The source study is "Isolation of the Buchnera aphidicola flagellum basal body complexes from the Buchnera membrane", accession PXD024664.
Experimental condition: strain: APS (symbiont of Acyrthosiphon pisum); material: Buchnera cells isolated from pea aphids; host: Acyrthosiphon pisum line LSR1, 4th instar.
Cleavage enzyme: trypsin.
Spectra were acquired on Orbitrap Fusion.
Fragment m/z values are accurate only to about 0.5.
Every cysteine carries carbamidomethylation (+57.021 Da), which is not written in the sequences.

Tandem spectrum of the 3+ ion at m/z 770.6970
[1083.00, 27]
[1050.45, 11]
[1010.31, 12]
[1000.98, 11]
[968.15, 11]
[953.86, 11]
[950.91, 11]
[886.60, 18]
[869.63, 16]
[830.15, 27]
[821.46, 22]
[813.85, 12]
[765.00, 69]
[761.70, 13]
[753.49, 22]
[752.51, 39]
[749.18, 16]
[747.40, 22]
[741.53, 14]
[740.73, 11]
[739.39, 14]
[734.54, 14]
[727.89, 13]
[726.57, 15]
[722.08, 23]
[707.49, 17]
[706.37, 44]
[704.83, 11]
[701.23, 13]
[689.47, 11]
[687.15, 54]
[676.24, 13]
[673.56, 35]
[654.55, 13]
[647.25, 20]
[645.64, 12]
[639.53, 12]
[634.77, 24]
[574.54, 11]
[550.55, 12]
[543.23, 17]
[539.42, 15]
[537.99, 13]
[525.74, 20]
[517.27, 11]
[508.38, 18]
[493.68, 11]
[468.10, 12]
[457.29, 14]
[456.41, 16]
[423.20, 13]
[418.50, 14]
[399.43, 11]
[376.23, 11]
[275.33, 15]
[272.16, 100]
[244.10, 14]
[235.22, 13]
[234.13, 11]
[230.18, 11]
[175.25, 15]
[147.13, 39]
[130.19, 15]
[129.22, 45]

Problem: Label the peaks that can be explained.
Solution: 147.13 [y1], 275.33 [y2], 376.23 [y3], 539.42 [y4], 574.54 [y9++], 813.85 [y13++], 543.23 [y13+++], 1050.45 [b9], 525.74 [b9++], 639.53 [b11++], 830.15 [b14++], 886.60 [b15++], 968.15 [b16++], 129.22 [y1-H2O], 423.20 [b4-H2O], 765.00 [parent-H2O+++]

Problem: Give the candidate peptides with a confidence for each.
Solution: (pyro)-QNNTDKNHDINHEDLYTKK
Assignment confidence: very strong
Close rivals: n/a

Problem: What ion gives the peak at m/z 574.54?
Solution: The signal at m/z 574.54 is annotated y9++: the last 9 residues (NHEDLYTKK), charge 2+.

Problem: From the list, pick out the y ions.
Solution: y1, y2, y3, y4, y9 and y13.

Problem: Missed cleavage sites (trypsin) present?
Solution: 2 missed: after K6 and K18.

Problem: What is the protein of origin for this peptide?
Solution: Signal recognition particle receptor FtsY (ftsY, P57137), residues 27 to 45.